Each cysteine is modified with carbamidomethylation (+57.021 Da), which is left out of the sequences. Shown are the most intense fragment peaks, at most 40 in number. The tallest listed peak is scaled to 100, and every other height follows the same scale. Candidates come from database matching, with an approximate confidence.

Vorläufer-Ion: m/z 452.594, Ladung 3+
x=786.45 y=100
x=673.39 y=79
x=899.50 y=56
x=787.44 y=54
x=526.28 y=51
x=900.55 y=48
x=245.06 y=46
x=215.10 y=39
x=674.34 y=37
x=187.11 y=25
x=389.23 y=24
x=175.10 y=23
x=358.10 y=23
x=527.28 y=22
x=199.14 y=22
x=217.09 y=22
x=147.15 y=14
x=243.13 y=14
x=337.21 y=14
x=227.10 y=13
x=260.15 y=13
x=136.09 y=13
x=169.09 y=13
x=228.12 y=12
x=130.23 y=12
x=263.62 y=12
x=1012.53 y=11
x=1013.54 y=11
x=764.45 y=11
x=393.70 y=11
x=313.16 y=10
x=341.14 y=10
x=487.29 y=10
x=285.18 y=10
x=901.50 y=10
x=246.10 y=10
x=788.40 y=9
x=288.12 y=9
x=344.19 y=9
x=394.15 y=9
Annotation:
ion	m/z
y1	175.10
a2	187.11
b2	215.10
y4^2	263.62
y2	288.12
y5^2	337.21
b3	344.19
y3	389.23
y6^2	393.70
y4	526.28
y4 iso1	527.28
y5	673.39
y5 iso1	674.34
y6	786.45
y6 iso1	787.44
y7	899.50
y8	1012.53
Sequences that fit:
#1 VDEIILFHTLR - 0.99
Formula: C63H102N16O17; Calculated monoisotopic mass: 1354.7609 Da; Matched intensity: 61%; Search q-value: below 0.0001; Measured neutral mass: 1354.760 Da; Residues whose order the peaks leave open: V1-D2

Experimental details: Taxon: Trichodesmium erythraeum IMS101. Sample details: strain: IMS101. Protein digestion was performed with trypsin. These spectra were measured on Orbitrap Fusion. Fragment tolerance: 0.5 m/z.